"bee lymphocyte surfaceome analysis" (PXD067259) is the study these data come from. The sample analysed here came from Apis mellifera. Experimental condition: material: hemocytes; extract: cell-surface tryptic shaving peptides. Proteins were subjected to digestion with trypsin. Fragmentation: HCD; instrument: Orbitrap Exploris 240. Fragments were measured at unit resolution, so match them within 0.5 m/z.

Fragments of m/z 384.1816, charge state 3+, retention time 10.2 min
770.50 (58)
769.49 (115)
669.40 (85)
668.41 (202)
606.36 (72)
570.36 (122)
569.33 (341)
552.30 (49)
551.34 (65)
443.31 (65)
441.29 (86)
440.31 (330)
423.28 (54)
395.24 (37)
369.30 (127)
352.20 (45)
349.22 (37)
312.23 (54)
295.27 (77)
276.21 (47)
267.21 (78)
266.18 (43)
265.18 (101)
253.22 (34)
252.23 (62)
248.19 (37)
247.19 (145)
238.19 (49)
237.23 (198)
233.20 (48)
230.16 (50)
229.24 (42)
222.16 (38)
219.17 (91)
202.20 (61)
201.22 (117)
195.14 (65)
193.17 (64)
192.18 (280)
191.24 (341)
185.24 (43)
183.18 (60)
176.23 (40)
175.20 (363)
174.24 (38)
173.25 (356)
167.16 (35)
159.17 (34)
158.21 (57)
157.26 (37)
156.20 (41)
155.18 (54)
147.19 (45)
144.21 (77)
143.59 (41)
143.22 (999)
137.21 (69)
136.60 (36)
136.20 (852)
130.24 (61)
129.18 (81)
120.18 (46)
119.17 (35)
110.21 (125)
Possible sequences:
1. SMYTVEAGHR 99%
PTMs: none
Calculated monoisotopic mass: 1149.5237 Da
Explained intensity: 48%
Backbone bonds with an ion: 8 of 9
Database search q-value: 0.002
Source protein: Prohibitin-2 (551944, A0A7M7RB08)
Organism: Apis mellifera
Neutral mass: 1149.523 Da
Ions assigned: Imm-H 110.21 | Imm-Y 136.20 | y1-NH3 158.21 | y1 175.20 | a2 191.24 | b2-H2O 201.22 | b2 219.17 | y2-NH3 295.27 | y2 312.23 | y3-NH3 352.20 | y3 369.30 | y4-NH3 423.28 | y4 440.31 | y4 isotope 441.29 | y5 569.33 | y5 isotope 570.36 | y6 668.41 | y6 isotope 669.40 | y7 769.49 | y7 isotope 770.50